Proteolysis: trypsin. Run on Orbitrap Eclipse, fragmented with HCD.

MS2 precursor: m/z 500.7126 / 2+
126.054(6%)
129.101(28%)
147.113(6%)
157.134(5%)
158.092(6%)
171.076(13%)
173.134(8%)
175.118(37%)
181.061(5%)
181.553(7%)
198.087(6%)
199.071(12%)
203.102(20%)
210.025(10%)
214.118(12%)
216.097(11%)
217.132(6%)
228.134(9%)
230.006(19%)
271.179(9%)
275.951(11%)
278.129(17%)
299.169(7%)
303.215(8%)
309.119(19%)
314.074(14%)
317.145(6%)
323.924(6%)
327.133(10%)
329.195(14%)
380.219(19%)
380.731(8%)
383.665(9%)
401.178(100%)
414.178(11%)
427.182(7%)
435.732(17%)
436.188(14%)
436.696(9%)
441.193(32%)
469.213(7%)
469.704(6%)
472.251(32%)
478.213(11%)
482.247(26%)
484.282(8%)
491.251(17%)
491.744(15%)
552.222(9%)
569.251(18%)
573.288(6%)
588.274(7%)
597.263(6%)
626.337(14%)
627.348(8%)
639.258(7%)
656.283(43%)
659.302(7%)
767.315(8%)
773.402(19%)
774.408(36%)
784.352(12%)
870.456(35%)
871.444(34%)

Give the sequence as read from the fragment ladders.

The precursor has m/z 500.7126 and charge 2+, which gives a neutral mass of 999.411 Da.

y-ion series, C-terminus onward, starting at 19.018 (water plus a proton):
y1 175.118: +156.100 = R
y2 278.129: +103.011 = C
y3 441.193: +163.064 = Y
y4 569.251: +128.058 = Q
y5 656.283: +87.032 = S
MH+ exceeds the last y ion by 344.13, corresponding to unidentified residues

Partial sequence: [344.13]SQYCR.

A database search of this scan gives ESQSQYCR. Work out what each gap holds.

ESQ accounts for the 344.13 gap (calc. 344.133).
Calculated mass 999.408 Da; observed 999.411 Da.

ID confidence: firm
What each peak is: y5 at 656.283, y1 at 175.118, y3 at 441.193, y4 at 569.251, y2 at 278.129, y7²⁺ at 436.188, b2-H2O at 199.071, b3-H2O at 327.133, y6-H2O²⁺ at 383.665, y4-NH3 at 552.222, y6-NH3 at 767.315, y7-H2O²⁺ at 427.182, y5-NH3 at 639.258, a3 at 317.145, y1-NH3 at 158.092